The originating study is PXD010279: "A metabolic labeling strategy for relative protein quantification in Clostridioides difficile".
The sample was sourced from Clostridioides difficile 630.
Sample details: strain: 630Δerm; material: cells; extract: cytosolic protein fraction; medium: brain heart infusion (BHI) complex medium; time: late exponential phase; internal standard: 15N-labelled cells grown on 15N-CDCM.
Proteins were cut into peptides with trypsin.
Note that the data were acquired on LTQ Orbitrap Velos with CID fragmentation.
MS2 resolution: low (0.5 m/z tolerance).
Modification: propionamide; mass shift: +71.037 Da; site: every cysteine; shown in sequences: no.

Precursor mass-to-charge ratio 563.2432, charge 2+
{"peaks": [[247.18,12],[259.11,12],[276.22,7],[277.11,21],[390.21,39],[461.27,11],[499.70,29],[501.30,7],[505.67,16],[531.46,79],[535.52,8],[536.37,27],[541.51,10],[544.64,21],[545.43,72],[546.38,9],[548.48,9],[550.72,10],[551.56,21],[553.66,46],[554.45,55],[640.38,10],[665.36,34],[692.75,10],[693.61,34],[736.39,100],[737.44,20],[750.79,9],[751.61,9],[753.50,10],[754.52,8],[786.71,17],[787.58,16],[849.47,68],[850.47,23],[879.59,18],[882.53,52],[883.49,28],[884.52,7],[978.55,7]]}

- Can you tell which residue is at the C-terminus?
  The residue is lysine (K).

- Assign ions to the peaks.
  y2 +EK = 276.22; y4 +ME = 536.37; y5 +E = 665.36; y6 +A = 736.39; y7 +L = 849.47; y8 +E = 978.55; b2 +M[Oxidation]E = 277.11; b3 +L = 390.21; b4 +A = 461.27; b2-18 = 259.11; p-18(2+) = 554.45; y6 iso1 = 737.44

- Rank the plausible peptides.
  M[Oxidation]ELAEMEEK
Probability correct: 0.99
Runners-up: none in contention